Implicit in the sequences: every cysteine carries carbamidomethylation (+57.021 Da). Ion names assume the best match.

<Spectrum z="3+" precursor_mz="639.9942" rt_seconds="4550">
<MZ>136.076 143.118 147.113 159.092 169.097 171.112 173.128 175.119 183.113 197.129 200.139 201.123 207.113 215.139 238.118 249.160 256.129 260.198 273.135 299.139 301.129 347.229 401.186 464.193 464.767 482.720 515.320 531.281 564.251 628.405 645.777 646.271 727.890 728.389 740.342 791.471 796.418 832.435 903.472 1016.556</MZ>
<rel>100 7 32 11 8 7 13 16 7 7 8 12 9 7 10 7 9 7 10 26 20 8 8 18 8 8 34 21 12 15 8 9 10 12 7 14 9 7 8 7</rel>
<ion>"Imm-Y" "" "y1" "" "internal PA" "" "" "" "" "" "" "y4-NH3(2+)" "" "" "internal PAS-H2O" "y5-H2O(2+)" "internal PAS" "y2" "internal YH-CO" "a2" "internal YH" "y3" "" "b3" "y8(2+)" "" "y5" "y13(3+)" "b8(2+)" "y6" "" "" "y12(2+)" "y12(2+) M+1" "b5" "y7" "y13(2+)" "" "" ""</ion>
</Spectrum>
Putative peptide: YYHYLYSHYLPASLK (secure, 99%)
Modifications: none | Mass error: +7.6 ppm | Intensity explained: 74% | Cleavages seen: 10 of 14 | Protein match: Exostosin-1 (EXT1, Q16394) | Position in protein: 629-643 | Precursor neutral mass: 1916.961 Da

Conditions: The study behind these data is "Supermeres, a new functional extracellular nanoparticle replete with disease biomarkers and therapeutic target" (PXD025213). Sample species: Homo sapiens. Digestion enzyme: trypsin. Instrument used: Q Exactive Plus. Fragmentation used: HCD.